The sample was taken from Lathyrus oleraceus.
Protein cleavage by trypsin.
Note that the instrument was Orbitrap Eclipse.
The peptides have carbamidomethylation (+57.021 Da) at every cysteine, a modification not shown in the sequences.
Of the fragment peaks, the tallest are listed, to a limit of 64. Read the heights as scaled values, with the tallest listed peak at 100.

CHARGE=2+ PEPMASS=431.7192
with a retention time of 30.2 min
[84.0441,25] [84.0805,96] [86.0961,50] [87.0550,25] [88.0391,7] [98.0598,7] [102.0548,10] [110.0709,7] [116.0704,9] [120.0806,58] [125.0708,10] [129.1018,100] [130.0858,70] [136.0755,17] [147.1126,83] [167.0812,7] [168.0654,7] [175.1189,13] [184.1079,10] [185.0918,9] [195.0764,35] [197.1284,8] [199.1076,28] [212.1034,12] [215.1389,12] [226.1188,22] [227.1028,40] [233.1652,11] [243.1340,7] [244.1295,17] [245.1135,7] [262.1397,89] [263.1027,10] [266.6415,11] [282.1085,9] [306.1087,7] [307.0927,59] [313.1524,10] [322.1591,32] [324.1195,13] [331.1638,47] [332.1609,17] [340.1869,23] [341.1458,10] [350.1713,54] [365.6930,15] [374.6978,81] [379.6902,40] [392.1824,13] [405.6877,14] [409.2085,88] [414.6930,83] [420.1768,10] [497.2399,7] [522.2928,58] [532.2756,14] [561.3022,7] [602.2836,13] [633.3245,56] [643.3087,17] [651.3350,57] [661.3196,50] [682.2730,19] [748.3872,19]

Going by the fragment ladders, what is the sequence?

At charge 2+, a precursor m/z of 431.7192 gives a neutral mass of 861.424 Da.

y fragments, read from the C-terminus, starting with one water and one proton (19.018):
y1 147.1126: +128.0948 = K
y2 262.1397: +115.0271 = D
y3 409.2085: +147.0688 = F
y4 522.2928: +113.0843 = L/I
y5 651.3350: +129.0422 = E
y6 748.3872: +97.0522 = P
The gap from the last y ion to the whole peptide (MH+) is 114.04, which corresponds to N

b fragments, read from the N-terminus, starting with one proton (1.007):
b2 212.1034: +211.0961 = tentatively N + P, order unknown
b3 341.1458: +129.0424 = E

The peptide assignment is NPELFDK, for which the calculated mass is 861.423 Da. Caveat: nothing in these steps tells L from I.

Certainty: 0.99
Fragment annotation: Imm-E-H2O at 84.0441 | Imm-K-NH3 at 84.0805 | Imm-L/I at 86.0961 | a(1) at 87.0550 | Imm-D at 88.0391 | Imm-E at 102.0548 | Imm-F at 120.0806 | y(1)-H2O at 129.1018 | y(1)-NH3 at 130.0858 | y(1) at 147.1126 | a(2) at 184.1079 | b(2)-NH3 at 195.0764 | internal-PE-CO at 199.1076 | b(2) at 212.1034 | internal-EL-CO at 215.1389 | internal-PE at 227.1028 | internal-EL at 243.1340 | y(2)-H2O at 244.1295 | y(2)-NH3 at 245.1135 | y(2) at 262.1397 | internal-FD at 263.1027 | a(3) at 313.1524 | b(3)-NH3 at 324.1195 | internal-PEL at 340.1869 | b(3) at 341.1458 | y(6)-H2O(2+) at 365.6930 | y(6)(2+) at 374.6978 | y(3)-NH3 at 392.1824 | y(3) at 409.2085 | y(4) at 522.2928 | internal-PELFD at 602.2836 | y(5)-H2O at 633.3245 | y(5) at 651.3350 | y(6) at 748.3872